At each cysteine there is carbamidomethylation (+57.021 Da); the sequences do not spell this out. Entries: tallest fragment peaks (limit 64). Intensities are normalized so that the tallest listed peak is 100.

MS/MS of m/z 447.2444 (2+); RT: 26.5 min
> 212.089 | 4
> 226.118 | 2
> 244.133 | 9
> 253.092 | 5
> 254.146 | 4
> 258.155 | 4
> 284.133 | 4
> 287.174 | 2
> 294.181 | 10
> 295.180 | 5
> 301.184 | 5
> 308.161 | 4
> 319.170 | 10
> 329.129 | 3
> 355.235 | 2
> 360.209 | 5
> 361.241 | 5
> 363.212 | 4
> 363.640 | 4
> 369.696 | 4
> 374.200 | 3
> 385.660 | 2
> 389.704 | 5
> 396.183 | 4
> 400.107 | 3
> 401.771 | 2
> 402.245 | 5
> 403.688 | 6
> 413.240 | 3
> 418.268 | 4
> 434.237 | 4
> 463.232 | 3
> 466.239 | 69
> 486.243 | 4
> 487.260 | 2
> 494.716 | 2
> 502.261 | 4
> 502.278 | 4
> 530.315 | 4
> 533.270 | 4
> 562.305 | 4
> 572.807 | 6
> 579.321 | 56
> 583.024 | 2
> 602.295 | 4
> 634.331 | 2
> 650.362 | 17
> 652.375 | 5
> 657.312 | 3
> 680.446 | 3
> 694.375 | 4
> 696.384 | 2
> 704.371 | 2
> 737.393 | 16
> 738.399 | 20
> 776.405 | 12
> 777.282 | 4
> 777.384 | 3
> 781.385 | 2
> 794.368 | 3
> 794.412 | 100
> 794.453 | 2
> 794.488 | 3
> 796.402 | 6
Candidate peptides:
1. VGSALFGSR - secure
Error: -2.7 ppm | Share of listed intensity explained: 55% | Backbone bonds with an ion: 6 of 8 | Protein: Pyridoxal phosphate homeostasis protein (CCNA_03861, A0A0H3CCP0) | Measured neutral mass: 892.474 Da | Order not shown by the fragments: G7-R9
Fragment matches:
ion	m/z
b3-H2O	226.118
y3	319.170
y4	466.239
y5	579.321
y6	650.362
y7	737.393
y8-H2O	776.405
y8-NH3	777.384
y8	794.412

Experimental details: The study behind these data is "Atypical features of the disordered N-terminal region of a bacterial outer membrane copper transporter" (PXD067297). Species sampled: Caulobacter vibrioides NA1000. Conditions of this sample: strain: NA1000; medium: PYE. The enzyme used for digestion was trypsin. MS/MS acquired on timsTOF Pro.